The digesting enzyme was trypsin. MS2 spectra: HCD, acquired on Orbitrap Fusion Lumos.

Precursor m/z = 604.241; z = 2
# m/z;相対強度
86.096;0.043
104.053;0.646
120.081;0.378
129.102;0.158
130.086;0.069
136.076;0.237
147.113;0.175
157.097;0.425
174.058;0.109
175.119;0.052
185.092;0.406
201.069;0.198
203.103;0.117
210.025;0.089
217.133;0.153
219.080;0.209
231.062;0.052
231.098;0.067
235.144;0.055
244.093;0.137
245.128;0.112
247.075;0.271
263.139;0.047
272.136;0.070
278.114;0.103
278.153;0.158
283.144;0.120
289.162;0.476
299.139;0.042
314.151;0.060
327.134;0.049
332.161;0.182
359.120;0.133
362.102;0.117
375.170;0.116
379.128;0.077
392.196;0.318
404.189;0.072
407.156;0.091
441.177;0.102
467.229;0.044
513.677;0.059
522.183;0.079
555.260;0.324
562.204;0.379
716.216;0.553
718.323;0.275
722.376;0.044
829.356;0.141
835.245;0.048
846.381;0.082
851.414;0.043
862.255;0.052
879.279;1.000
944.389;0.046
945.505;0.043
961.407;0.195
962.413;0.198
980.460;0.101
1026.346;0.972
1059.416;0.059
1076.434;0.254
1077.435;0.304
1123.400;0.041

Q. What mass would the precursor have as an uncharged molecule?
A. Subtract 1.00728 from the m/z and multiply the result by 2: 1206.467 Da.

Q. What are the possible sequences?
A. MDDQYYNMK
Confidence: high

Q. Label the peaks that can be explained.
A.
- 104.053: immonium M
- 129.102: y1-H2O+
- 130.086: y1-NH3+
- 136.076: immonium Y
- 147.113: y1+
- 219.080: a2+
- 247.075: b2+
- 278.153: y2+
- 359.120: internal DDQ
- 362.102: b3+
- 375.170: y3-NH3+
- 392.196: y3+
- 407.156: internal DQY
- 441.177: internal YYN
- 522.183: internal DDQY
- 555.260: y4+
- 718.323: y5+
- 829.356: y6-NH3+
- 846.381: y6+
- 944.389: y7-NH3+
- 961.407: y7+
- 962.413: y7+ isotope
- 1059.416: y8-NH3+
- 1076.434: y8+
- 1077.435: y8+ isotope

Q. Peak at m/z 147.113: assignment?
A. For m/z 147.113, the assignment is y1+: the last residue (K), charge 1+.

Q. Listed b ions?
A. b2 and b3.

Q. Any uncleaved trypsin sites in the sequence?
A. Missed cleavages: none.